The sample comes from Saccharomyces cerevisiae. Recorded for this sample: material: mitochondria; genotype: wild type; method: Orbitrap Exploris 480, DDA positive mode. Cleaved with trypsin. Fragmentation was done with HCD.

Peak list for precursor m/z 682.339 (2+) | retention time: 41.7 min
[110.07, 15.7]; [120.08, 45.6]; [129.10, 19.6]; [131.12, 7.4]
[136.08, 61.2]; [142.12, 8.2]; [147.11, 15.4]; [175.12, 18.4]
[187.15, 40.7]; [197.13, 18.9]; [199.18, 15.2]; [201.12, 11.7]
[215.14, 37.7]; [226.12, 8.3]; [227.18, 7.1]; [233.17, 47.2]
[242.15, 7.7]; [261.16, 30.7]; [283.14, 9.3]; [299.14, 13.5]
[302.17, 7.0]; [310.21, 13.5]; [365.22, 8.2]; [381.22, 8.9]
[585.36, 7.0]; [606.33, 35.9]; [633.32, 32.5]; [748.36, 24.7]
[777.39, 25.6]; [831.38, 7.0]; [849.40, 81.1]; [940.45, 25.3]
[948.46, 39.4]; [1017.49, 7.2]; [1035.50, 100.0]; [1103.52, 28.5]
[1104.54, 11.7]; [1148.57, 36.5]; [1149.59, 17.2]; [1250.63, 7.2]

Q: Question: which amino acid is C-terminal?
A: K, lysine.

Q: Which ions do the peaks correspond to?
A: 147.11 y1; 381.22 y3; 606.33 y5; 777.39 y7; 940.45 y8; 1103.52 y9; 261.16 b2; 129.10 y1-H2O; 201.12 y2-NH3; 233.17 a2; 120.08 immonium F; 136.08 immonium Y

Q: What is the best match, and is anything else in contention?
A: LFYYGNPQYAK, probability 99%
Likely also present: LTISVTDTEVER/2 at m/z 681.86, with 175.12 y1; 215.14 b2; 633.32 y5; 748.36 y6; 849.40 y7; 948.46 y8; 1035.50 y9